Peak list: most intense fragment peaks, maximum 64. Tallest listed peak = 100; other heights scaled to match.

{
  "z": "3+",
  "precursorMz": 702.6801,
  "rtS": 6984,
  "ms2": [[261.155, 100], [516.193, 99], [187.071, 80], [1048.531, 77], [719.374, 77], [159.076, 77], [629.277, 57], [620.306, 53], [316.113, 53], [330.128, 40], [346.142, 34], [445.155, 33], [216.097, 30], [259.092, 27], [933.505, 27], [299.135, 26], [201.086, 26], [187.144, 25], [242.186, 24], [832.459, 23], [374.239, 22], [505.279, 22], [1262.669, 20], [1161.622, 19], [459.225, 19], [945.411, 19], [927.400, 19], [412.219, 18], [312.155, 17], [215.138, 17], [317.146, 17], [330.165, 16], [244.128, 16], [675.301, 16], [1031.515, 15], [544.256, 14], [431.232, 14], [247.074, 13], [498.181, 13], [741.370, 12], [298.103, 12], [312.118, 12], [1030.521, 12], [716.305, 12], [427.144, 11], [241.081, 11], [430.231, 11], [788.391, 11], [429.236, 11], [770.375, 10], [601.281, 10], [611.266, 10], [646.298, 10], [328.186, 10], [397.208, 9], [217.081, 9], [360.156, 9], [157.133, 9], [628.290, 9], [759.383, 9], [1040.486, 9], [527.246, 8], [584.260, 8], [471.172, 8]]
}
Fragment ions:
y2	261.155
y3	374.239
y4	505.279
y5	620.306
y6	719.374
y7	832.459
y8	933.505
y9	1048.531
y10	1161.622
y11	1262.669
b2	187.071
b3	316.113
b4	445.155
b5	516.193
b6	629.277
b7	716.305
b9	945.411
y2-NH3	244.128
y9-H2O	1030.521
y9-NH3	1031.515
b3-H2O	298.103
b4-H2O	427.144
b5-H2O	498.181
b6-H2O	611.266
b9-H2O	927.400
b10-H2O	1040.486
a2	159.076
a6	601.281
int(TI-CO)	187.144
int(AE)	201.086
int(TI)	215.138
int(SQ)	216.097
int(DT)	217.081
int(EE-H2O)	241.081
int(IK)	242.186
int(DM)	247.074
int(EE)	259.092
int(SQT-H2O)	299.135
int(AEE-H2O)	312.118
int(TID-H2O)	312.155
int(SQT)	317.146
int(IVD)	328.186
int(AEE)	330.128
int(TID)	330.165
int(VDM)	346.142
int(DMI)	360.156
int(DTIV)	429.236
int(ISQT)	430.231
int(IVDM)	459.225
Candidate: DAEEAISQTIDTIVDMIKN
Match confidence: high
Other possibilities: none in contention
Mods: none
Molecular formula: C88H148N22O35S
Precursor mass error: -0.6 ppm
Bonds covered: 16 of 18
Protein match: Collagen alpha-1(VI) chain (COL6A1, P12109)
Order taken from the database: D1-A2, K18-N19

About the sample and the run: The sample comes from Homo sapiens. Sample details: material: lung tissue; clinical group: lung adenocarcinoma tumor; method: nanoLC-MS/MS, Q Exactive Plus, data-dependent, label-free. These are HCD spectra.